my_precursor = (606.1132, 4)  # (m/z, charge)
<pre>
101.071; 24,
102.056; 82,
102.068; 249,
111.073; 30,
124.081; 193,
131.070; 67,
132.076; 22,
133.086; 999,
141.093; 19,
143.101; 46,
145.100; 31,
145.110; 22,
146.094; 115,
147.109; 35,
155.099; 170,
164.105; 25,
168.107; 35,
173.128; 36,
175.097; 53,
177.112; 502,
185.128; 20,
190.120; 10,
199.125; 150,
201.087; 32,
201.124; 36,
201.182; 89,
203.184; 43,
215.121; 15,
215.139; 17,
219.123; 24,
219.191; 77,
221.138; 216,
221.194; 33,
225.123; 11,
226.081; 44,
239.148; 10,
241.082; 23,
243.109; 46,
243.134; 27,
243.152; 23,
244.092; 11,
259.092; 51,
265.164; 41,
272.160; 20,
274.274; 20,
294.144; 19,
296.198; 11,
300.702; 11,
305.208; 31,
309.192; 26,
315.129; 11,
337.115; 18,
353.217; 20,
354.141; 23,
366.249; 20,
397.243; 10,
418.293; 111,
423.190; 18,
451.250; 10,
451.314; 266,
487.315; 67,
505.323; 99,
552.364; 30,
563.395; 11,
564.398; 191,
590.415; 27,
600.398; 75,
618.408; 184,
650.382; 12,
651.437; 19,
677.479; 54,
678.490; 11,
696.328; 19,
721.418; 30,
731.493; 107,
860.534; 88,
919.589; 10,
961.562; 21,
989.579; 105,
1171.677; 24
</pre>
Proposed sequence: [+304.2054]-LSLLEELSLAENQLLK[+304.2054] (confidence 99%)
Mods: an iTRAQ 8-plex tag on the N-terminus and an iTRAQ 8-plex tag on K16
Formula: C95[13C]14H189N25[15N]2O33
Precursor error: -4.7 ppm
Share of listed intensity explained: 28%
Bond coverage: 10 of 15
Protein match: Mimecan (OGN, P20774)
Species: Homo sapiens
Neutral mass: 2420.424 Da
Residues the ladder does not order: L7-E11, N12-Q13
Peak labels:
* 451.314 = y(1)
* 564.398 = y(2)
* 618.408 = b(3)
* 418.293 = b(1)
* 731.493 = b(4)
* 989.579 = b(6)
* 505.323 = b(2)
* 860.534 = b(5)
* 102.056 = Imm-E
* 600.398 = b(3)-H2O
* 487.315 = b(2)-H2O
* 677.479 = y(3)
* 305.208 = cleaved tag
* 590.415 = a(3)
* 1171.677 = b(8)-H2O
* 101.071 = Imm-Q
* 272.160 = internal-SLA
* 315.129 = internal-AEN
* 919.589 = y(5)

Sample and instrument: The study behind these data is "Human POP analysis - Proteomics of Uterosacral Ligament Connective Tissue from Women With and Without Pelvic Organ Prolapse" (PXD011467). Species of origin: Homo sapiens. Experimental condition: material: uterosacral ligament connective tissue. The protein sample was treated with trypsin for digestion. Acquired on Q Exactive.